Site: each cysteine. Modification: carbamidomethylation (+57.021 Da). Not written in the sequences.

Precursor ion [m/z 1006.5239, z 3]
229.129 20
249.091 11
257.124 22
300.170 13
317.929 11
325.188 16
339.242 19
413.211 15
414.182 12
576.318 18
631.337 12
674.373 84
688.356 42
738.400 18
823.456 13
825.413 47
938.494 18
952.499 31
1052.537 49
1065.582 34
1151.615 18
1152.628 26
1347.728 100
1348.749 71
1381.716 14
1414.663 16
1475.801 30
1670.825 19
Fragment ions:
229.129  a(4)
257.124  b(4)
413.211  y(9)++
576.318  y(12)++
631.337  y(7)
674.373  y(14)++
688.356  y(8)
738.400  y(16)++
823.456  b(9)
825.413  y(9)
938.494  y(10)
952.499  b(10)
1052.537  y(11)
1065.582  b(11)
1151.615  y(12)
1152.628  b(12)
1347.728  y(14)
1475.801  y(16)
1670.825  b(18)
First choice: GAGAPLKDIEISSDSTGAPVVNLHGAAAEAAK (strong)
Elemental formula: C129H213N37O46 | Calculated monoisotopic mass: 3016.5465 Da | Matched intensity: 77% | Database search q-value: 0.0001 | Source protein: Fatty acid synthase subunit alpha (ASPBRDRAFT_205359, A0A1L9UUG5) | Organism: Aspergillus brasiliensis | Observed mass: 3016.550 Da | Order not fixed by the main ion series: G1-A4, P5-I9, S13-T16, G17-A18, P19-V20, A26-K32

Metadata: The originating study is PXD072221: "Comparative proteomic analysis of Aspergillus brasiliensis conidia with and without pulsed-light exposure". Sample species: Aspergillus brasiliensis CBS 101740. Experimental condition: strain: CBS 101740; material: conidia; treatment: untreated control; dose: 0 J/cm2. Protease: trypsin. Measured on Q Exactive HF.